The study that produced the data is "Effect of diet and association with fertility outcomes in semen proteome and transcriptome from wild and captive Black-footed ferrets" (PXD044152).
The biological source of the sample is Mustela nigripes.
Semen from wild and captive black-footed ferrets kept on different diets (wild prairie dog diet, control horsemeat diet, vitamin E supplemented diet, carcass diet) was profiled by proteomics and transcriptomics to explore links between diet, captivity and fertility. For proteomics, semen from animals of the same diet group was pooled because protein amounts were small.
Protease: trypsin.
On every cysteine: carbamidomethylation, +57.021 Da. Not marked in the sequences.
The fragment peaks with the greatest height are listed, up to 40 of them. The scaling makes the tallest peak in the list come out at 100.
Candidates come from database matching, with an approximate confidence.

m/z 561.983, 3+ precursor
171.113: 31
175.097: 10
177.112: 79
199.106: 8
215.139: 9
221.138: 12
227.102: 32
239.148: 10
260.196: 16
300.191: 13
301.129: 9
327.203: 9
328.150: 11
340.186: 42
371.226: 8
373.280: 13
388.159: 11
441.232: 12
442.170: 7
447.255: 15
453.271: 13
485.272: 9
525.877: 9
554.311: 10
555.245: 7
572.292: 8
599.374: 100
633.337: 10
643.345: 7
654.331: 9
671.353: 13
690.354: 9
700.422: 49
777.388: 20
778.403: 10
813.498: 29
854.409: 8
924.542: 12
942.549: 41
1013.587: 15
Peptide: VALSNWAELTPELLK
Conf.: 0.99
Modifications: none
Elemental formula: C78H126N18O23
Precursor neutral mass: 1682.927 Da
Order not fixed by the main ion series: V1-A2, L3-S4, P11-E12, L14-K15
Annotated peaks:
* 171.11 = b2
* 199.11 = TP internal
* 215.14 = LT internal
* 227.10 = PE internal
* 260.20 = y2
* 300.19 = y5^2
* 301.13 = NW internal
* 328.15 = TPE internal
* 340.19 = PEL internal
* 371.23 = b4
* 373.28 = y3
* 388.16 = SNW internal
* 441.23 = ELTP internal
* 453.27 = PELL internal
* 485.27 = b5
* 599.37 = y5
* 671.35 = b6
* 700.42 = y6
* 813.50 = y7
* 854.41 = b8-17
* 924.54 = y8-18
* 942.55 = y8
* 1013.59 = y9